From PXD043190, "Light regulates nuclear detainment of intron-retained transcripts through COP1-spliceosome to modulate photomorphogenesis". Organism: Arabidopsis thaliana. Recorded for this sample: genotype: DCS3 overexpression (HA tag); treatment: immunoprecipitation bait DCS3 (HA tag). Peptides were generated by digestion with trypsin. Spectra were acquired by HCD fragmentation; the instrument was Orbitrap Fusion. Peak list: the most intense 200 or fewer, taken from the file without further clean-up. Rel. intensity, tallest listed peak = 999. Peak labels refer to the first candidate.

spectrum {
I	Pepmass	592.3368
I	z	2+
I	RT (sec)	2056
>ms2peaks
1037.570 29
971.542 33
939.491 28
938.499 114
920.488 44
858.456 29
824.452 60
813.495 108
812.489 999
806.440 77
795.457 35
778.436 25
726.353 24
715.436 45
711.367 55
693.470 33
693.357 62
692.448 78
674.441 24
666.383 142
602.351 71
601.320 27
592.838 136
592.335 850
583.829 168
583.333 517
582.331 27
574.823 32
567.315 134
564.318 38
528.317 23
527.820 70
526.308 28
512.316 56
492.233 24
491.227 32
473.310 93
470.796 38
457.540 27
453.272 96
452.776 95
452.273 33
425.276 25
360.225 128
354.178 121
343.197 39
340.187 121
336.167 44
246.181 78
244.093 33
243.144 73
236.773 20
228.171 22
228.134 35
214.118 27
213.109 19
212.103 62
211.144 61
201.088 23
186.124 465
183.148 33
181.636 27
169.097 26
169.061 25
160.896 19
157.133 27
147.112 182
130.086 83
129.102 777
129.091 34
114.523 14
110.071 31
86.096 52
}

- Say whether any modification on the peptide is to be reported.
  None to report.

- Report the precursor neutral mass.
  1182.659 Da; that is (m/z − 1.00728) times 2.

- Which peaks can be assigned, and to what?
  147.112 is y_1 | 246.181 is y_2 | 360.225 is y_3 | 473.310 is y_4 | 602.351 is y_5 | 715.436 is y_6 | 812.489 is y_7 | 470.796 is y_8++ | 527.820 is y_10++ | 244.093 is b_3 | 582.331 is b_6 | 711.367 is b_7 | 824.452 is b_8 | 938.499 is b_9 | 1037.570 is b_10 | 129.102 is y_1-H2O | 130.086 is y_1-NH3 | 228.171 is y_2-H2O | 343.197 is y_3-NH3 | 795.457 is y_7-NH3 | 169.061 is b_2-H2O | 354.178 is b_4-H2O | 564.318 is b_6-H2O | 693.357 is b_7-H2O | 806.440 is b_8-H2O | 920.488 is b_9-H2O | 583.333 is prec-H2O++ | 592.335 is prec++ | 183.148 is internal-PL-CO | 186.124 is internal-GK | 211.144 is internal-PL | 214.118 is internal-NV | 228.134 is internal-IN | 243.144 is internal-GGK | 340.187 is internal-PLE | 453.272 is internal-PLEI | 567.315 is internal-PLEIN | 666.383 is internal-PLEINV | 86.096 is immonium L/I | 528.317 is y_10++ 13C | 592.838 is prec++ 13C | 813.495 is y_7 13C

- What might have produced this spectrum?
    EGGKPLEINVK - 0.99

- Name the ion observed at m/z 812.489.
  At m/z 812.489 the ion is y_7, which denotes the last 7 residues (PLEINVK), charge 1+.

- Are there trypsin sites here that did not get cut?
  None present.

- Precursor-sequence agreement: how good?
  The theoretical value, m/z 592.3377, yields a relative error of -1.5 ppm.